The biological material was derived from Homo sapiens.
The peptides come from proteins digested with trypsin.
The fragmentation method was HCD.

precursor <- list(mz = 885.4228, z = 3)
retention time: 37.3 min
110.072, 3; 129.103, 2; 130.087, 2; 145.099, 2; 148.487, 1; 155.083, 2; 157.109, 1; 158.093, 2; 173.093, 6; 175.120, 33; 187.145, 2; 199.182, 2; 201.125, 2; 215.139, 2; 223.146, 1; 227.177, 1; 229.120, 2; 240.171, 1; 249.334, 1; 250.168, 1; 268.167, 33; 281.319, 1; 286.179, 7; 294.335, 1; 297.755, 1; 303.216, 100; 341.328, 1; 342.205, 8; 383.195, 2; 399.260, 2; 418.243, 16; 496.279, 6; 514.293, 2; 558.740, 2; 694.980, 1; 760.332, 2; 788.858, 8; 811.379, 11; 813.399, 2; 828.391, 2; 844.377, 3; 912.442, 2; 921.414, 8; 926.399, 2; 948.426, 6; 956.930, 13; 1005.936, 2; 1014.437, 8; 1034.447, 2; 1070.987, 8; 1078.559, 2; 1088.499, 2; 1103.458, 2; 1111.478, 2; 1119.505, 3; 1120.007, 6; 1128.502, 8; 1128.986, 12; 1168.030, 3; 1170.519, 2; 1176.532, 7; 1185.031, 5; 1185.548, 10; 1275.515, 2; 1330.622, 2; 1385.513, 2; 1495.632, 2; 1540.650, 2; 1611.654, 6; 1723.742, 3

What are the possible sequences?
ATIIDLDAHQGNGHERDFMDDKR
Match probability: 0.99
Other possibilities: none found

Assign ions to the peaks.
110.072 imm H, 145.099 a2, 155.083 b2-H2O, 157.109 y1-H2O, 158.093 y1-NH3, 173.093 b2, 175.120 y1, 187.145 int(TI-CO), 199.182 int(II-CO), 201.125 int(ID-CO), 215.139 int(TI), 227.177 int(II), 229.120 int(ID), 268.167 b3-H2O, 286.179 b3, 303.216 y2, 342.205 int(IID), 399.260 b4, 418.243 y3, 496.279 b5-H2O, 514.293 b5, 760.332 y12++, 788.858 y13++, 811.379 y6, 844.377 y14-NH3++, 921.414 y15++, 926.399 y7, 948.426 y16-NH3++, 956.930 y16++, 1005.936 y17-NH3++, 1014.437 y17++, 1070.987 y18++, 1078.559 b10, 1119.505 y19-H2O++, 1120.007 y19-NH3++, 1128.502 y19++, 1168.030 b21-NH3++, 1176.532 b21++, 1185.031 y20++, 1330.622 y10-H2O

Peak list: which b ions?
b2, b3, b4, b5, b10 and b21.

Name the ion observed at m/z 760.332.
m/z 760.332 corresponds to y12++, i.e. the last 12 residues (NGHERDFMDDKR), charge 2+.

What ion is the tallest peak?
The ion at m/z 303.216 is y2, corresponding to the last 2 residues (KR), charge 1+.

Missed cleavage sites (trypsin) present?
2, after R16 and K22.